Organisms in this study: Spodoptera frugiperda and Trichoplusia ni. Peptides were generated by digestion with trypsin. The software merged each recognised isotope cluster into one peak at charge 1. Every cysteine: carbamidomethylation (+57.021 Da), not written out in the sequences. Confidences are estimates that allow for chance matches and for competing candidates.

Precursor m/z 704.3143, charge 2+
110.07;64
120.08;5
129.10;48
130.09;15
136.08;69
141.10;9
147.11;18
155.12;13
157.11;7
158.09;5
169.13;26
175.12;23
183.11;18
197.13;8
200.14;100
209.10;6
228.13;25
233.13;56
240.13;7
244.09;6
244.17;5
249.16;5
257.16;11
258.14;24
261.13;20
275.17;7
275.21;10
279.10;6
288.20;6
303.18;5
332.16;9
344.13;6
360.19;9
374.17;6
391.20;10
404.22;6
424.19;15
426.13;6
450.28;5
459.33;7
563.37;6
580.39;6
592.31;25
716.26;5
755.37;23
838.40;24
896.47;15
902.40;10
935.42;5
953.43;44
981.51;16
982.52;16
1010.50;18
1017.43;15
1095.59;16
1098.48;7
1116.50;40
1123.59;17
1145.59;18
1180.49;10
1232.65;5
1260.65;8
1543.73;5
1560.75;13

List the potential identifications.
NLYDM[+15.9949]YTSTQR
Conf.: near certain, 99%

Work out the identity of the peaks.
immonium Y 136.08
y1-H2O 157.11
y1-NH3 158.09
y1 175.12
a2 200.14
b2 228.13
y2 303.18
b3-NH3 374.17
b3 391.20
y3 404.22
internal YDM[+15.9949] 426.13
y5 592.31
y6 755.37
y7-CH4SO 838.40
y7 902.40
y8-CH4SO 953.43
y8 1017.43
y9-CH4SO 1116.50
y9 1180.49

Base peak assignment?
m/z 200.14 is assigned as a2, that is, the first 2 residues (NL), charge 1+, minus CO.